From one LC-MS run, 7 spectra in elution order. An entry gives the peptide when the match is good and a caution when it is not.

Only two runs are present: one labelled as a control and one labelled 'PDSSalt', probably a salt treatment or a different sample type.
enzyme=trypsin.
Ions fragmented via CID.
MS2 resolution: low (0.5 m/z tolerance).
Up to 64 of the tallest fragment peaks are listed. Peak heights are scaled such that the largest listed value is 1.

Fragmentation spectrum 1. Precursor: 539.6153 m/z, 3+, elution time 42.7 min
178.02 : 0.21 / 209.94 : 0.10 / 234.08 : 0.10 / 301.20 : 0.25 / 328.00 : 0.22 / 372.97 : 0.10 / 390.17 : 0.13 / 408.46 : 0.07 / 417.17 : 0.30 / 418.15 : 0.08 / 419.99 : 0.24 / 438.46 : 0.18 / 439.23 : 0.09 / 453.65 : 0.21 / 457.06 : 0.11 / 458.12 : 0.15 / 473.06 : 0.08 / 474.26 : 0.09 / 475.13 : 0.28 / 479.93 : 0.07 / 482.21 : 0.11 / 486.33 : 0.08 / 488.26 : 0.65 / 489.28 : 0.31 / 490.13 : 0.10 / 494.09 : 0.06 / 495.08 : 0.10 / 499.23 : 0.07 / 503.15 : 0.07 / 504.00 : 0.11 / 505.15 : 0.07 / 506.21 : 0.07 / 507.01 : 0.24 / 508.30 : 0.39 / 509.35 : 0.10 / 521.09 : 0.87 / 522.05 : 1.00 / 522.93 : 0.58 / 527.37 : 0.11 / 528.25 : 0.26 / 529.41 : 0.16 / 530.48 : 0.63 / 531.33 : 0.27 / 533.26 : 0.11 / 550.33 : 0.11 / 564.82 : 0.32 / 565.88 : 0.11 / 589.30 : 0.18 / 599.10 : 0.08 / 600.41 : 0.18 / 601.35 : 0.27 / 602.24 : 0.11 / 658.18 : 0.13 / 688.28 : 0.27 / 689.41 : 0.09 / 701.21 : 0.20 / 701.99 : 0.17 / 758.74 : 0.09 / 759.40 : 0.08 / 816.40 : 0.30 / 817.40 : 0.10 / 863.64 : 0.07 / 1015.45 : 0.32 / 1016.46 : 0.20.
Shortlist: {"VDDSIKDEIIANQR selected as M+1": "secure"}
Matched intensity: 26%
What each peak is: y5 2+ (301.20) | b4 or y3 (417.17) | y8 2+ (479.93) | y4 (488.26) | b9-H2O 2+ (499.23) | y13 3+ (506.21) | b9 2+ (508.30) | precursor-H2O 3+ (533.26) | b10 2+ (564.82) | b11 2+ or y10 2+ (600.41) | y5 (601.35) | y5 isotope (602.24) | y13 2+ (758.74) | b9 (1015.45) | b9 isotope (1016.46)

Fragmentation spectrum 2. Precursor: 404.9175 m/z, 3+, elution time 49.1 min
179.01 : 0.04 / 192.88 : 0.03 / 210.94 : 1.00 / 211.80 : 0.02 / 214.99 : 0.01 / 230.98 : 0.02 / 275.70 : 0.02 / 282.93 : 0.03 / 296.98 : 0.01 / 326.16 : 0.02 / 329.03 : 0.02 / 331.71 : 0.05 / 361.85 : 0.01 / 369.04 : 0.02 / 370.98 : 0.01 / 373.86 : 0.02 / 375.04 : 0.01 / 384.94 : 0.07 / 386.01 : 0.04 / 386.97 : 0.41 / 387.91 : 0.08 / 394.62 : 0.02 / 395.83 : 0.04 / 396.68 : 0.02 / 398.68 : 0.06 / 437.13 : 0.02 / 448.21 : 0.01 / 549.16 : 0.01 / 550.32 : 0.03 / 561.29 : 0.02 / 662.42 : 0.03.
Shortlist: {"HVSLITITLSK selected as M+1": "favoured"}
What each peak is: b5 2+ (275.70) | y6 2+ (331.71) | precursor-H2O 3+ (398.68) | b5 (550.32) | y5 (561.29) | y6 (662.42)

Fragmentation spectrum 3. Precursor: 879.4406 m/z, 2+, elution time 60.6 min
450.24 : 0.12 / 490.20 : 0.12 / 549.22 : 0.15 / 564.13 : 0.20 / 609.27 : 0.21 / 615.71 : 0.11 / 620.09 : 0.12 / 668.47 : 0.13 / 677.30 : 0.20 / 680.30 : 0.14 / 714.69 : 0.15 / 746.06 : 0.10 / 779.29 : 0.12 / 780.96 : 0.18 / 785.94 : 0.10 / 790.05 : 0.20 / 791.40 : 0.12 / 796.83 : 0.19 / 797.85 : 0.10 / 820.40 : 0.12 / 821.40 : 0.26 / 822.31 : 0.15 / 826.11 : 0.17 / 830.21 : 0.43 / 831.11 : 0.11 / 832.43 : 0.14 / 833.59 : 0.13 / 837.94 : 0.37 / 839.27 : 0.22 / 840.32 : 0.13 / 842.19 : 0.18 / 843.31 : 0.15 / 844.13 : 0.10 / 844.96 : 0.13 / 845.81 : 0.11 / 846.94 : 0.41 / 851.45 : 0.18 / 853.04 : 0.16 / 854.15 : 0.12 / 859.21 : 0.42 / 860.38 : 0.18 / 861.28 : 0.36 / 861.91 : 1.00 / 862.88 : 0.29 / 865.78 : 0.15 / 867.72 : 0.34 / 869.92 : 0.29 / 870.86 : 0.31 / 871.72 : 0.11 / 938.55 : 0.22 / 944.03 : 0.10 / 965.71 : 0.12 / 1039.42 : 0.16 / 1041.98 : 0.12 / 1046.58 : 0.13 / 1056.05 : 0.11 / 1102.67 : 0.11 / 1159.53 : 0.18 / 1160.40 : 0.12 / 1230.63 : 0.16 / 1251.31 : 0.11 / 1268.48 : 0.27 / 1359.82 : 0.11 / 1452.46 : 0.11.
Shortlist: {"DALVQAGGPHFDVAFGR selected as M+1": "favoured"}
What each peak is: y4 (450.24) | y5 (549.22) | y15 2+ (785.94) | b9-H2O (791.40) | y16 2+ (821.40) | precursor-H2O 2+ (869.92) | precursor-NH3 2+ (870.86) | y10 (1102.67) | y11 (1159.53) | y11 isotope (1160.40) | y12 (1230.63)

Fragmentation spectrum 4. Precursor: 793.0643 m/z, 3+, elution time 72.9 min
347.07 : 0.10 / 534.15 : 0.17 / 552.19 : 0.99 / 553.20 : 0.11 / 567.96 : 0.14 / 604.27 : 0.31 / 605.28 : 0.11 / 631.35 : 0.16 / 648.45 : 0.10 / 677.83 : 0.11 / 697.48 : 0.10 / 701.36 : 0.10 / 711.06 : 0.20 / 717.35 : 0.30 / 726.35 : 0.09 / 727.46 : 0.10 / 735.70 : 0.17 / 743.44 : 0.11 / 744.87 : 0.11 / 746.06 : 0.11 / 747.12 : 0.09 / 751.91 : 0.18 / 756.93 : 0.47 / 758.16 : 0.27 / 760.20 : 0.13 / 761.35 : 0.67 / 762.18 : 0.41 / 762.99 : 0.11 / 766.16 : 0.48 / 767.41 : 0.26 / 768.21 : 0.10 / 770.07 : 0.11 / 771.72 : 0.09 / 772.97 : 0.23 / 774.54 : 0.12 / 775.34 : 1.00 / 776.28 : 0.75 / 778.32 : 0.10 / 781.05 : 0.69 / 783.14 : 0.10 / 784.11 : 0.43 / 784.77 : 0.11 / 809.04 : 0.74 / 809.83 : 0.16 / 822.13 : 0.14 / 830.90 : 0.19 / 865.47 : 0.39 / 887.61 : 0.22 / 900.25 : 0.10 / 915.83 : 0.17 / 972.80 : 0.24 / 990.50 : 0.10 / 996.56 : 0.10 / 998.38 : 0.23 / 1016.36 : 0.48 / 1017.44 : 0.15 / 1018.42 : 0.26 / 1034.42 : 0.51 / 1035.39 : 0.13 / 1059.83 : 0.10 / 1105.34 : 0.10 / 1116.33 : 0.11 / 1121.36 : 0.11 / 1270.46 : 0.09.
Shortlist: {"SPNVSYIPSGNN[Deamidated]GQMLLGLSTAR": "favoured", "SPNVSYIPSGN[Deamidated]NGQMLLGLSTAR": "outside chance"}
The site of the modification is ambiguous.
What each peak is (best match): y3 (347.07) | y6 (604.27) | y6 isotope (605.28) | y12 2+ or b6-NH3 (631.35) | b6 (648.45) | y7 (717.35) | y15 2+ (760.20) | b7 (761.35) | b7 isotope (762.18) | b15 2+ (774.54) | y16 2+ (809.04) | b16 2+ (830.90) | y17 2+ (865.47) | b17 2+ (887.61) | b18 2+ (915.83) | b19 2+ (972.80) | y19 2+ (990.50) | b20 2+ (1016.36) | b11 (1116.33)

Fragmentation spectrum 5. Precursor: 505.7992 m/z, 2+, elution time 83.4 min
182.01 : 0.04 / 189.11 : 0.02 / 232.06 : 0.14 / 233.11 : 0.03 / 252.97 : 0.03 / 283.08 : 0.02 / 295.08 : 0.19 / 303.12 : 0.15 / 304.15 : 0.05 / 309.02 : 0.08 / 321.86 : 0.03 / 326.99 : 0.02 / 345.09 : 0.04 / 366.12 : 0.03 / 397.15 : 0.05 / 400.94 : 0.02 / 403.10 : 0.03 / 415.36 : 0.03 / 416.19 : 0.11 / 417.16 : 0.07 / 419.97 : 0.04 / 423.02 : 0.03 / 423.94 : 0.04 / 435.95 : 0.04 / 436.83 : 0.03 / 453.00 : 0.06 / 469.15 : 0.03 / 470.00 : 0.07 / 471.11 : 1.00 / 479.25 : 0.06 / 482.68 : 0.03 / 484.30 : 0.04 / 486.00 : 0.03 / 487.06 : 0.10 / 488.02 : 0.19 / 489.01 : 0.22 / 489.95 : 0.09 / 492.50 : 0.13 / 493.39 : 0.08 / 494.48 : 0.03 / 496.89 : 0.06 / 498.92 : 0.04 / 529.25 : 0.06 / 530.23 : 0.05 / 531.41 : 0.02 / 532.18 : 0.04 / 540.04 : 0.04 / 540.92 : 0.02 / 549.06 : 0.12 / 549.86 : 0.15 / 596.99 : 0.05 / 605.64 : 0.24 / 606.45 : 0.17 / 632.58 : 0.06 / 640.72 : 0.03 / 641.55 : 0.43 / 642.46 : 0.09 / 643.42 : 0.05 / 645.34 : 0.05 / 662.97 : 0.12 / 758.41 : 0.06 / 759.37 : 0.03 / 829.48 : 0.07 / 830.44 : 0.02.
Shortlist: {"LIAAYLLAY": "favoured"}
What each peak is: y1 (182.01) | y2 (252.97) | y3 (366.12) | y4 (479.25) | b5 (532.18) | b6 (645.34) | b7 (758.41) | b7 isotope (759.37) | b8 (829.48) | b8 isotope (830.44)

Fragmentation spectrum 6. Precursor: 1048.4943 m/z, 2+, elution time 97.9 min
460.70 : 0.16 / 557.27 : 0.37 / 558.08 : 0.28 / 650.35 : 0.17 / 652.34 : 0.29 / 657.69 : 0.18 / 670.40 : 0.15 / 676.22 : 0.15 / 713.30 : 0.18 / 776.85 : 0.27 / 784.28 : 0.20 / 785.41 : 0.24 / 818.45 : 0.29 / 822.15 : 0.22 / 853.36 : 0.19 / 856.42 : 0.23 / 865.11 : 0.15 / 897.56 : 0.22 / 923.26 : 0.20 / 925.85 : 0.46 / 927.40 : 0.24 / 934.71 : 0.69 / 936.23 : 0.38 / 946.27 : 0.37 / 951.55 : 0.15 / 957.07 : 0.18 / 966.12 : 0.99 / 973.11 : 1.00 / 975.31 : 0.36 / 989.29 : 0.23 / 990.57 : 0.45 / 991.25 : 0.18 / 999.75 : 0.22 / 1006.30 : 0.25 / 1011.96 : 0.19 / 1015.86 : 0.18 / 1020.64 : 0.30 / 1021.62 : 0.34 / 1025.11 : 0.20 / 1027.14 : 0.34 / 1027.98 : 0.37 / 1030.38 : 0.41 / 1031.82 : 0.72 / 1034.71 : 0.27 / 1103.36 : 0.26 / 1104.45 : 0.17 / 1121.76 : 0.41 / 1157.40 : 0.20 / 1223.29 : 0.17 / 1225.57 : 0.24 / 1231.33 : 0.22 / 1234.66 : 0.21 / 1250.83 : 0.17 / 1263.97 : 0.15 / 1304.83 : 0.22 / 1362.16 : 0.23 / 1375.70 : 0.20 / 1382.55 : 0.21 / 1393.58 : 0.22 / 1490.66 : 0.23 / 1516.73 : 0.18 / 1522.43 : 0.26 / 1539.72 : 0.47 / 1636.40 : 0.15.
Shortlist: {"ETMDMLAFLGMADLPGVER": "favoured"}
What each peak is: y5 (557.27) | y6-H2O (652.34) | y6 (670.40) | y7 (785.41) | y8 (856.42) | y11 (1157.40) | y12 (1304.83) | y13 (1375.70) | b14 (1539.72)

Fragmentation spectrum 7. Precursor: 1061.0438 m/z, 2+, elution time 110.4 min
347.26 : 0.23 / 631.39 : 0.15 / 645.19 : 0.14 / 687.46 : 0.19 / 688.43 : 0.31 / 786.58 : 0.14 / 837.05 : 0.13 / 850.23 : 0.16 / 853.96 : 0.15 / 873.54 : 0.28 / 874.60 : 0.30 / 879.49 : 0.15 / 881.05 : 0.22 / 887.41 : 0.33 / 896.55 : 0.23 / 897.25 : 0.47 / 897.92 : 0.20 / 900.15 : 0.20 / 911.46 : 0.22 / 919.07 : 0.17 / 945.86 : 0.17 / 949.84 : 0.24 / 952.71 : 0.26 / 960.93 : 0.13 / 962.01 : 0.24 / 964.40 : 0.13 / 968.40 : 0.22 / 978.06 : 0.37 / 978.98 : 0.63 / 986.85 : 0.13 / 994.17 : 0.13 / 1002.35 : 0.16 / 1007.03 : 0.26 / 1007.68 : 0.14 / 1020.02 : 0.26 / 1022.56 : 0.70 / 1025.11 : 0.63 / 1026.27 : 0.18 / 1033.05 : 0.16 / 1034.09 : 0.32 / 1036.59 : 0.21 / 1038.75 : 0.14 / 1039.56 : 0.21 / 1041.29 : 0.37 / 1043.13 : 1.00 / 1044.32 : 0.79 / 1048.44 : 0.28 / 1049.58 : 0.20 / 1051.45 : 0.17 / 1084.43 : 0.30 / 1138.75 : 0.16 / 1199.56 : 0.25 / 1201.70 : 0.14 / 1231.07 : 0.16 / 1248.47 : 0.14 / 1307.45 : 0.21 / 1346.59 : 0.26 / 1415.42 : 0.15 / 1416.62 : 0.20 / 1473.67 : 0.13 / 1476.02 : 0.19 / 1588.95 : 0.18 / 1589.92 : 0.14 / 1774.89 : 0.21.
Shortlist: {"DTDSLLEFYYSVGGLLSLK selected as M+1": "secure"}
Matched intensity: 17%
What each peak is: y3 (347.26) | b6 (645.19) | y7 (687.46) | y8 (786.58) | y9 (873.54) | y17 2+ (952.71) | y10 (1036.59) | precursor-H2O 2+ (1051.45) | b9 (1084.43) | y11 (1199.56) | y12 (1346.59) | y14 (1588.95) | y14 isotope (1589.92)